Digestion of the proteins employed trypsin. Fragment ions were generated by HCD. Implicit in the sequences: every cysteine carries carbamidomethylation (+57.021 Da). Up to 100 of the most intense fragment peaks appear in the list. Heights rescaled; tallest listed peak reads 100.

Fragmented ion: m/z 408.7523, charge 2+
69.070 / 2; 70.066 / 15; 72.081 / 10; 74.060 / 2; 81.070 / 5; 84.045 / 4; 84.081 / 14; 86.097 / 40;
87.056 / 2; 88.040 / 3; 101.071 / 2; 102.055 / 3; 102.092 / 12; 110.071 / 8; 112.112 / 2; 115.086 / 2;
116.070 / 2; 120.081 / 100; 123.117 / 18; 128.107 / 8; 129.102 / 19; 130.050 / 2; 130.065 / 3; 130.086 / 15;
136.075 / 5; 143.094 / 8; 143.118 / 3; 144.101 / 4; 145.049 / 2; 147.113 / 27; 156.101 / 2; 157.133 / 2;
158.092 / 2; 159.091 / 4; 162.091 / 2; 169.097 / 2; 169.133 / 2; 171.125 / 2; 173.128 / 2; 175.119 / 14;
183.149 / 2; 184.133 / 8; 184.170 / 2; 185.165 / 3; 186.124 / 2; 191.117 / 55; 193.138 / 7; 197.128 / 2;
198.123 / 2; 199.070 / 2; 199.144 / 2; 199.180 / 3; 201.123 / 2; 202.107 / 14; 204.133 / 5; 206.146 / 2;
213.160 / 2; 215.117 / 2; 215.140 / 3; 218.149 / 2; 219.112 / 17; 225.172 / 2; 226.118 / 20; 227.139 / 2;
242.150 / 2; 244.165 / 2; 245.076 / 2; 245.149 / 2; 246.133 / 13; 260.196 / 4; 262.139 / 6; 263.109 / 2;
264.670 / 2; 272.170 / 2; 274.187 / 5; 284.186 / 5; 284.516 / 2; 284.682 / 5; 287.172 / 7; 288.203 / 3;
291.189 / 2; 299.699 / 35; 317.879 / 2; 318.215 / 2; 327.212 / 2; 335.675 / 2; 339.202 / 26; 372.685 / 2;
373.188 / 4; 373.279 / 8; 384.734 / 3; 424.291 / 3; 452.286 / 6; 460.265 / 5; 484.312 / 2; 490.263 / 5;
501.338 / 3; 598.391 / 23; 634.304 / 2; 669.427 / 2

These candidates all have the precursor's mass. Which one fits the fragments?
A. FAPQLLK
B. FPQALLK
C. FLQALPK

Answer: A

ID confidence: 0.99
Labelled peaks: y1 at 147.113, y2 at 260.196, y3 at 373.279, y4 at 501.338, y5 at 598.391, y5(2+) at 299.699, y6 at 669.427, b2 at 219.112, y1-H2O at 129.102, y1-NH3 at 130.086, y4-NH3 at 484.312, y5-NH3(2+) at 291.189, a2 at 191.117, internal AP at 169.097, internal PQ-CO at 198.123, internal PQ at 226.118, internal QL at 242.150, internal PQL at 339.202, internal PQLL at 452.286, immonium P at 70.066, immonium Q-NH3 at 84.045, immonium K-NH3 at 84.081, immonium L/I at 86.097, immonium Q at 101.071, immonium F at 120.081